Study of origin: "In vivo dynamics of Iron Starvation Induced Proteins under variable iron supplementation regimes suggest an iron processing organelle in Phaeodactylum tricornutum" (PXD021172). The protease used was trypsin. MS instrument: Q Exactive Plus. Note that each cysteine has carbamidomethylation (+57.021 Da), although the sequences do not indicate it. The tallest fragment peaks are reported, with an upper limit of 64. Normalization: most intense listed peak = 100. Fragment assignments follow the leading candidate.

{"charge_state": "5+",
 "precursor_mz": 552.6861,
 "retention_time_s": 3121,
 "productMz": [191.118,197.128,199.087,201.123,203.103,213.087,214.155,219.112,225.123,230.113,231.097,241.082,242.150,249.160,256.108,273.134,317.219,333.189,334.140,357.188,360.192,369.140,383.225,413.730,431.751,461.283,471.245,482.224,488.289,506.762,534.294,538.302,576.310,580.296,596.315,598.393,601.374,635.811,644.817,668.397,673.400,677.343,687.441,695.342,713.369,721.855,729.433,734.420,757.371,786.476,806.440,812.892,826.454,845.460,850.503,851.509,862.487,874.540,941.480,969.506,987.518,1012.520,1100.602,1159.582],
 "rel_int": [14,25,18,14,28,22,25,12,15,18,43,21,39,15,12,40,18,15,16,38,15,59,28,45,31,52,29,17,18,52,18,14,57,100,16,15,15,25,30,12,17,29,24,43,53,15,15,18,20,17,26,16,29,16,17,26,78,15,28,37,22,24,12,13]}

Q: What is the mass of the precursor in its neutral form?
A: 2758.394 Da, from (m/z − 1.00728) × 5.

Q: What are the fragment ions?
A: {"333.189": "y3 +TGR", "461.283": "y4 +K", "576.310": "y5 +D", "713.369": "y6 +H", "357.188": "y6^2", "826.454": "y7 +L", "413.730": "y7^2", "941.480": "y8 +D", "471.245": "y8^2", "1012.520": "y9 +A", "506.762": "y9^2", "1159.582": "y10 +F", "580.296": "y10^2", "644.817": "y11^2 +E", "695.342": "y12^2 +T", "987.518": "b8", "1100.602": "b9 +L", "635.811": "y11-H2O^2", "721.855": "y13-H2O^2", "757.371": "y14-H2O^2", "241.082": "b2-H2O", "369.140": "b3-H2O", "482.224": "b4-H2O", "806.440": "b7-H2O", "969.506": "b8-H2O", "231.097": "a2", "191.118": "int. FA-CO", "197.128": "int. PV", "214.155": "int. QL-CO", "219.112": "int. FA", "242.150": "int. QL", "334.140": "int. FAD", "360.192": "int. PVY", "488.289": "int. KPVY"}

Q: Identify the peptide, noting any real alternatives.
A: EEQLKPVYLQAATEFADLHDKTGR, 99%

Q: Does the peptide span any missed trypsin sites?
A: 1; cleavage was missed after K21.